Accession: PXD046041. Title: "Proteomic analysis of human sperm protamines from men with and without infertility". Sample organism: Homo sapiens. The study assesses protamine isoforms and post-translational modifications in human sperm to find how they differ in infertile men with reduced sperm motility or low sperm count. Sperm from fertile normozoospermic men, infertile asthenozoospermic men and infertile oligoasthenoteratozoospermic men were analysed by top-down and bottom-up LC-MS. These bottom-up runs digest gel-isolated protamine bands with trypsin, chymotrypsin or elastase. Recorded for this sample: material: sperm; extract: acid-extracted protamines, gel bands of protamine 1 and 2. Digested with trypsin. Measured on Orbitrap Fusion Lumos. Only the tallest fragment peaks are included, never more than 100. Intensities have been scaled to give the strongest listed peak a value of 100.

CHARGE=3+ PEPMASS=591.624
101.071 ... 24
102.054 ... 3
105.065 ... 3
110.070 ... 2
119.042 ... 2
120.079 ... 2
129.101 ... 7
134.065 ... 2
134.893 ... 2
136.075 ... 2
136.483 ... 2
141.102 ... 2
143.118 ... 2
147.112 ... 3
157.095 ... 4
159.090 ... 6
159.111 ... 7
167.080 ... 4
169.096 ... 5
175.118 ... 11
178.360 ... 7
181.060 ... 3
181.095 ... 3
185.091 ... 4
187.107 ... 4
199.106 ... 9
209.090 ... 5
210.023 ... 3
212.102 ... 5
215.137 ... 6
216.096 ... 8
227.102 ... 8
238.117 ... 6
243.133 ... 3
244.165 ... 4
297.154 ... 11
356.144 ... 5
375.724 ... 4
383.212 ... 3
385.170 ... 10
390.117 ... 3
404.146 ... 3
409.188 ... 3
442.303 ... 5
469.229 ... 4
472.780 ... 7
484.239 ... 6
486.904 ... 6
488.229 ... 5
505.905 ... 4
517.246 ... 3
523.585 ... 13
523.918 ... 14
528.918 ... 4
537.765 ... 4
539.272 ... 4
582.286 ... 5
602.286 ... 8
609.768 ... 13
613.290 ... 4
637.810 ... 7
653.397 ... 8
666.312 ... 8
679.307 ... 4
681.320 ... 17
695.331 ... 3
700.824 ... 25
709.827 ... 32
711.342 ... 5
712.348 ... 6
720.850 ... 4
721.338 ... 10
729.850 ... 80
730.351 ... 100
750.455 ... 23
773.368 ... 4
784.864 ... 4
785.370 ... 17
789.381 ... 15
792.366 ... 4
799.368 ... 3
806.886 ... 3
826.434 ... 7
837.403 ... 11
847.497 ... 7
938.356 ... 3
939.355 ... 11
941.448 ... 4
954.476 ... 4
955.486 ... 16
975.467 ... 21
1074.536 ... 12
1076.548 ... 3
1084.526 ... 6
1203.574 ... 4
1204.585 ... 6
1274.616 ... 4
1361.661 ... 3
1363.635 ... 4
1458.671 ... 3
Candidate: VSQPSAEVWNENKER, high, 99%
Modifications: none | Elemental formula: C75H117N23O27 | Monoisotopic mass: 1771.8489 Da | Backbone bonds with an ion: 10 of 14 | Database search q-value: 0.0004 | Organism: Homo sapiens | Residues whose order the peaks leave open: N10-E14
Identified fragments:
y12++ iso1	730.35
y12++	729.85
imm. Q	101.07
y7	975.47
y11++	681.32
y13-NH3++	785.37
y6	789.38
y8	1074.54
y14++	837.40
y1	175.12
b3-H2O	297.15
int(PSAE)	385.17
y12-NH3++	721.34
y9++	602.29
a2	159.11
y10++	637.81
int(PSAEV)	484.24
y12+++	486.90
imm. W	159.09
y9 iso1	1204.59
b2-H2O	169.10
y7++	488.23
b2	187.11
y13-H2O++	784.86
y9	1203.57
y12-H2O++	720.85
y10	1274.62
y8++	537.77
y11	1361.66
y12	1458.67
imm. E	102.05